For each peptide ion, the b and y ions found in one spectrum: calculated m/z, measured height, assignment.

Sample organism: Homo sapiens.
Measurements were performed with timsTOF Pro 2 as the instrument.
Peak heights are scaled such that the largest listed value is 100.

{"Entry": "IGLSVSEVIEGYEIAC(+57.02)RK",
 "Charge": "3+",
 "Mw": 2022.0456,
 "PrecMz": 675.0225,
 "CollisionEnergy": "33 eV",
 "mass_to_charge": [303.214, 371.229, 463.245, 470.297, 498.750, 534.282, 563.271, 619.814, 647.366, 669.348, 686.372, 733.869, 776.408, 777.385, 826.919, 870.435, 898.524, 926.977, 939.472, 955.488, 996.493, 1027.567, 1125.536, 1238.620, 1337.688, 1466.731, 1553.763],
 "rel": [19, 82, 51, 20, 39, 45, 63, 50, 53, 31, 36, 37, 46, 46, 70, 100, 27, 10, 21, 56, 41, 17, 43, 36, 18, 9, 21],
 "label": ["y2", "b4", "y3", "b5", "y8^2", "y4", "y9^2", "y10^2", "y5", "y11^2", "b7", "y12^2", "y6", "y13^2", "y14^2", "y15^2", "b9", "y16^2", "y7", "y17^2", "y8", "b10", "y9", "y10", "y11", "y12", "y13"]}

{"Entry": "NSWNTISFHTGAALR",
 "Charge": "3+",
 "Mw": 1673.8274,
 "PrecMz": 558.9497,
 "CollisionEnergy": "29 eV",
 "mass_to_charge": [359.240, 363.206, 388.162, 430.277, 436.741, 480.257, 487.299, 536.799, 587.322, 588.346, 644.344, 725.405, 872.474, 959.506, 1287.680],
 "rel": [20, 100, 20, 8, 55, 53, 58, 38, 22, 26, 28, 26, 53, 37, 18],
 "label": ["y3", "y7^2", "b3", "y4", "y8^2", "y9^2", "y5", "y10^2", "y11^2", "y6", "y12^2", "y7", "y8", "y9", "y12"]}

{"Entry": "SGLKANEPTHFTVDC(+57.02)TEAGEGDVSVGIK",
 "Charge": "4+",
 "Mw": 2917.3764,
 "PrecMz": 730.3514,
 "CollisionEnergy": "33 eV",
 "mass_to_charge": [317.218, 416.287, 480.753, 503.319, 518.265, 591.799, 602.387, 642.323, 691.857, 700.362, 717.414, 749.370, 774.436, 829.386, 879.909, 903.478, 944.431, 960.500, 1008.460, 1010.968, 1031.537, 1035.522, 1182.590, 1283.638, 1331.127],
 "rel": [35, 59, 43, 68, 100, 11, 48, 60, 51, 28, 53, 65, 11, 42, 55, 10, 47, 39, 51, 11, 54, 11, 72, 19, 34],
 "label": ["y3", "y4", "y10^2", "y5", "b10^2", "b11^2", "y6", "b12^2", "b13^2", "b7", "y7", "b14^2", "y8", "b15^2", "b16^2", "y9", "b17^2", "y10", "b19^2", "y19^2", "y11", "b10", "b11", "b12", "y25^2"]}

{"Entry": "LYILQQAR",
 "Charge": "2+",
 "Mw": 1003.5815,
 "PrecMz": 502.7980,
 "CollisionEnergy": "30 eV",
 "mass_to_charge": [277.155, 374.215, 390.239, 502.273, 615.357, 728.441, 891.505],
 "rel": [31, 23, 11, 84, 89, 100, 32],
 "label": ["b2", "y3", "b3", "y4", "y5", "y6", "y7"]}

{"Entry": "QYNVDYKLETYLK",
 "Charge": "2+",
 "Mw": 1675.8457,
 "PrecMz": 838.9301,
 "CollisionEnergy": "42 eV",
 "mass_to_charge": [260.197, 292.129, 406.172, 423.260, 505.241, 524.308, 620.267, 653.350, 766.435, 783.331, 894.529, 1057.593, 1172.620, 1271.688, 1385.731, 1417.663],
 "rel": [80, 68, 70, 32, 100, 61, 68, 47, 78, 95, 34, 81, 30, 13, 85, 70],
 "label": ["y2", "b2", "b3", "y3", "b4", "y4", "b5", "y5", "y6", "b6", "y7", "y8", "y9", "y10", "y11", "b11"]}

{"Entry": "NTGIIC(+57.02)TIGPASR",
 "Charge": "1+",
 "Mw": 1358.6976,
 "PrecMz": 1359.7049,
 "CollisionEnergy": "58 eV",
 "mass_to_charge": [386.203, 430.241, 487.262, 701.394, 861.425, 974.509, 1087.593, 1245.662],
 "rel": [100, 54, 28, 26, 26, 62, 31, 31],
 "label": ["b4", "y4", "y5", "y7", "y8", "y9", "y10", "y12"]}

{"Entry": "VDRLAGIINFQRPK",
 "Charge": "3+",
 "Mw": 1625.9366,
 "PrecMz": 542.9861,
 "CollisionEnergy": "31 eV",
 "mass_to_charge": [306.677, 338.200, 371.204, 395.222, 400.267, 484.288, 528.325, 550.317, 555.325, 612.346, 675.394, 706.928, 725.430, 764.441, 789.437, 838.515, 902.521, 952.557],
 "rel": [39, 18, 50, 79, 31, 37, 29, 49, 10, 94, 73, 34, 100, 41, 89, 28, 10, 37],
 "label": ["b6^2", "y5^2", "b3", "y6^2", "y3", "b4", "y4", "b10^2", "b5", "b6", "y5", "y12^2", "b7", "y13^2", "y6", "b8", "y7", "b9"]}

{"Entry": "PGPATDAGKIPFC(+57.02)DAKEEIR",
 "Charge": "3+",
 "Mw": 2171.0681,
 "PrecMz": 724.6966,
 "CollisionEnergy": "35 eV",
 "mass_to_charge": [288.203, 323.171, 424.219, 539.246, 546.288, 610.283, 632.803, 689.345, 745.420, 908.484, 925.459, 960.978, 1009.504, 1020.478, 1264.599],
 "rel": [97, 45, 34, 14, 50, 59, 80, 70, 35, 57, 100, 50, 28, 34, 42],
 "label": ["y2", "b4", "b5", "b6", "y4", "b7", "y10^2", "y11^2", "y6", "b10", "y16^2", "y17^2", "y18^2", "y8", "y10"]}

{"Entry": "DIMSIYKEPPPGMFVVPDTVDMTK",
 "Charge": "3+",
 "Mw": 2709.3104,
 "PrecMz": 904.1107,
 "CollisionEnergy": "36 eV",
 "mass_to_charge": [360.159, 379.201, 405.189, 447.191, 453.715, 503.250, 539.268, 593.296, 664.831, 730.352, 803.886, 817.402, 853.420, 865.928, 906.424, 980.476, 1005.492, 1077.529, 1104.561, 1174.581, 1176.087],
 "rel": [11, 46, 11, 27, 84, 64, 63, 63, 10, 58, 62, 40, 40, 36, 67, 53, 100, 37, 10, 26, 28],
 "label": ["b3", "y3", "y7^2", "b4", "y8^2", "y9^2", "b9^2", "y5", "b12^2", "b13^2", "b14^2", "y15^2", "b15^2", "y16^2", "y8", "b8", "y9", "b9", "y10", "b10", "y21^2"]}

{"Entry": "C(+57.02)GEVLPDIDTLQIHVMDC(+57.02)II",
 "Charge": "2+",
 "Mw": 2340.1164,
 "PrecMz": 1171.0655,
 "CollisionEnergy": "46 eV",
 "mass_to_charge": [347.102, 446.170, 559.254, 656.307, 750.352, 771.334, 884.418, 1128.554, 1213.577, 1457.713],
 "rel": [100, 93, 67, 31, 14, 17, 99, 16, 34, 17],
 "label": ["b3", "b4", "b5", "b6", "y6", "b7", "b8", "y9", "b11", "y12"]}

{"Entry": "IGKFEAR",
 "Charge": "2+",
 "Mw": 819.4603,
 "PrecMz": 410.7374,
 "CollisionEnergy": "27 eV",
 "mass_to_charge": [246.156, 375.199, 522.267, 650.362, 707.383],
 "rel": [37, 15, 100, 29, 51],
 "label": ["y2", "y3", "y4", "y5", "y6"]}

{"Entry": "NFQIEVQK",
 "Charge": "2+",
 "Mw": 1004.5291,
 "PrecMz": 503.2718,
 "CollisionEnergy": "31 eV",
 "mass_to_charge": [262.119, 275.171, 374.240, 390.177, 503.261, 503.282, 616.366, 632.304, 744.425, 891.493],
 "rel": [54, 22, 100, 39, 26, 22, 75, 22, 21, 22],
 "label": ["b2", "y2", "y3", "b3", "b4", "y4", "y5", "b5", "y6", "y7"]}